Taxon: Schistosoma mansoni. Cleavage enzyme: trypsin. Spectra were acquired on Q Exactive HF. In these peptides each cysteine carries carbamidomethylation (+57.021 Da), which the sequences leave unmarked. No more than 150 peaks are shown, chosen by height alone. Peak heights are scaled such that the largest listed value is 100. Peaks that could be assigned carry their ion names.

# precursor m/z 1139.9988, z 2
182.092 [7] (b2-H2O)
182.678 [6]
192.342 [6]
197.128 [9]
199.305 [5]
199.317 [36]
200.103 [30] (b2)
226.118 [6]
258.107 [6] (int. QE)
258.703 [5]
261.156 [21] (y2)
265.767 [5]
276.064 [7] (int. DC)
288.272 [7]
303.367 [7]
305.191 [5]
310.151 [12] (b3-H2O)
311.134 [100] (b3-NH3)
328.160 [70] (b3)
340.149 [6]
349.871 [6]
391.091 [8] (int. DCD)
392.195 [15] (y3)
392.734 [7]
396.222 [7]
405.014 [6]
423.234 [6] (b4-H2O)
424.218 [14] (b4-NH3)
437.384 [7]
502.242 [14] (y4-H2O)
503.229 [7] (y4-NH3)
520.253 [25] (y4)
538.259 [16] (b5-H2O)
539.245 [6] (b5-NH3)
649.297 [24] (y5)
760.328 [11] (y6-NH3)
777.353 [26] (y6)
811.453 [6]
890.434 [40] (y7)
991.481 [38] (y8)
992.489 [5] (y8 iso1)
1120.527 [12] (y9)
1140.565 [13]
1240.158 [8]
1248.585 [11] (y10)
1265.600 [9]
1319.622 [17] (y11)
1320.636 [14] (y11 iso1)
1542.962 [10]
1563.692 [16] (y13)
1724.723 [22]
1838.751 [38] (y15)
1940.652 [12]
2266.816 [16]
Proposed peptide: QAQIDCDEAQETLQEQMNK [99%]
Modifications: only the fixed ones
Monoisotopic mass: 2277.9842 Da
Bonds covered: 14 of 18
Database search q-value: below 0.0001